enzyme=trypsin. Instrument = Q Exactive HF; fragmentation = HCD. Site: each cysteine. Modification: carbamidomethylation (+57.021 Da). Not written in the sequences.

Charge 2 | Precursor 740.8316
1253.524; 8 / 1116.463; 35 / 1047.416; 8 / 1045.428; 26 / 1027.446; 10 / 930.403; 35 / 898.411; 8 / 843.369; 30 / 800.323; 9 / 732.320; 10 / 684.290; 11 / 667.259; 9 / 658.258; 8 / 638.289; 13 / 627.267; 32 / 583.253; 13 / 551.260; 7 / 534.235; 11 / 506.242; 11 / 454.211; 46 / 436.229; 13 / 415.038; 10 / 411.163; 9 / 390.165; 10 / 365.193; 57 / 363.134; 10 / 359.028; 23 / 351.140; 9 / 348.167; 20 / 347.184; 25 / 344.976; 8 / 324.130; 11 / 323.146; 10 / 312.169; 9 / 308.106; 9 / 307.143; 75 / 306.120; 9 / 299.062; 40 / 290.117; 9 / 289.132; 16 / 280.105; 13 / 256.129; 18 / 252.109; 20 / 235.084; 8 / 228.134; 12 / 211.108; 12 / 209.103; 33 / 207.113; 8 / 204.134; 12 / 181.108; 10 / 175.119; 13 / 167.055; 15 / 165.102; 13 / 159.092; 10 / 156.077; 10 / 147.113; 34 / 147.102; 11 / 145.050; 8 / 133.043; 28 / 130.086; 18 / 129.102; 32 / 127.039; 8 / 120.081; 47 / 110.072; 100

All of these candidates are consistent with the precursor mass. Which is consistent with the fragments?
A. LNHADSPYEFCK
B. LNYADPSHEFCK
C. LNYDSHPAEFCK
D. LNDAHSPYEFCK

A, LNHADSPYEFCK.

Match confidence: 0.99
Peak identities: {"147.113": "y1", "307.143": "y2", "454.211": "y3", "583.253": "y4", "843.369": "y6", "930.403": "y7", "1045.428": "y8", "1116.463": "y9", "1253.524": "y10", "627.267": "y10(2+)", "684.290": "y11(2+)", "228.134": "b2", "365.193": "b3", "436.229": "b4", "551.260": "b5", "638.289": "b6", "898.411": "b8", "1027.446": "b9", "129.102": "y1-H2O", "130.086": "y1-NH3", "289.132": "y2-H2O", "290.117": "y2-NH3", "211.108": "b2-NH3", "347.184": "b3-H2O", "348.167": "b3-NH3", "534.235": "b5-NH3", "732.320": "precursor-NH3(2+)", "181.108": "internal HA-CO", "209.103": "internal HA", "252.109": "internal NH", "308.106": "internal FC", "323.146": "internal NHA", "324.130": "internal HAD", "390.165": "internal PYE", "411.163": "internal HADS", "110.072": "immonium H", "120.081": "immonium F", "133.043": "immonium C(cam)"}